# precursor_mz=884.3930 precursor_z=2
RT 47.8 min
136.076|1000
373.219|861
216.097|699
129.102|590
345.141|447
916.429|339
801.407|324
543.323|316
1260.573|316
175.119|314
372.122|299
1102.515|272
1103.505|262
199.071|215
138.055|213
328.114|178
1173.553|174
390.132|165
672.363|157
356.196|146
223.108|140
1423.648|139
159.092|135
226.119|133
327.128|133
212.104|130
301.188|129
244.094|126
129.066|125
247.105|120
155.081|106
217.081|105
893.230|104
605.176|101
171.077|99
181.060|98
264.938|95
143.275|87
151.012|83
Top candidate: TNEYSAWDEEGLPTR (50%); else TNEYSAWDEEGIPTR (50%)
The I/L forms fit the peaks equally well.
Measured neutral mass: 1766.771 Da
Fragment annotation (top candidate):
m/z 136.076: imm. Y
m/z 373.219: y3+
m/z 216.097: b2+
m/z 345.141: b3+
m/z 916.429: y8+
m/z 801.407: y7+
m/z 543.323: y5+
m/z 1260.573: y11+
m/z 175.119: y1+
m/z 1102.515: y9+
m/z 199.071: b2-NH3+
m/z 328.114: b3-NH3+
m/z 1173.553: y10+
m/z 672.363: y6+
m/z 356.196: y3-NH3+
m/z 1423.648: y12+
m/z 159.092: imm. W
m/z 327.128: b3-H2O+
m/z 244.094: int NE

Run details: Experimental condition: material: conidial surface peptides (trypsin shaving); medium: potato dextrose agar. Enzymatic digestion was performed using trypsin. What were the spectra measured on? Q Exactive HF.